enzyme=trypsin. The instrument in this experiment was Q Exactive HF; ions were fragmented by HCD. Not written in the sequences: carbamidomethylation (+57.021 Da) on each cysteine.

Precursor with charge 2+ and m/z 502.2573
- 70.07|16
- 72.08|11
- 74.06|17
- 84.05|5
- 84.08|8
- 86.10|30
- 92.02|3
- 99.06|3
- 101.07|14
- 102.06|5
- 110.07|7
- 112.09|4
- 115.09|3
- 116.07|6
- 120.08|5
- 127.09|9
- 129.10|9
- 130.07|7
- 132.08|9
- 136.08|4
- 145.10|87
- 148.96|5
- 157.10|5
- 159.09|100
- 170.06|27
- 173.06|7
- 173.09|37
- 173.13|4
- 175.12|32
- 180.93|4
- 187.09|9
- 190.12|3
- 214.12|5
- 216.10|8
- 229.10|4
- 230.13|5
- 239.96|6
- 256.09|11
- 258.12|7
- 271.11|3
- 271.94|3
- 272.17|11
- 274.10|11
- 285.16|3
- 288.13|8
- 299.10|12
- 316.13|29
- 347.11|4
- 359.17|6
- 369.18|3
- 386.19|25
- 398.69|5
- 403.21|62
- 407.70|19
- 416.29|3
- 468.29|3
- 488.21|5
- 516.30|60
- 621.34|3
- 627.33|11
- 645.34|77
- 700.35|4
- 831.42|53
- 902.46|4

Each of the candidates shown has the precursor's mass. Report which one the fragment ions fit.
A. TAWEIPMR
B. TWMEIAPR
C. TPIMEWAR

A fits best. Matches among the b and y ions: 9 for A, 4 for B and 3 for C.

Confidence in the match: near certain, 99%
Peak annotations: imm. W = 159.09; a(2) = 145.10; y(5) = 645.34; y(3) = 403.21; y(4) = 516.30; y(6) = 831.42; b(2) = 173.09; y(1) = 175.12; imm. L/I = 86.10; internal WE = 316.13; y(3)-NH3 = 386.19; y(6)-NH3++ = 407.70; a(1) = 74.06; imm. P = 70.07; y(5)-H2O = 627.33; internal WE-CO = 288.13; internal AW = 258.12; b(3) = 359.17; imm. E-H2O = 84.05; internal AW-CO = 230.13; b(4) = 488.21; imm. E = 102.06; y(7) = 902.46; imm. R-NH3 = 112.09; internal PM = 229.10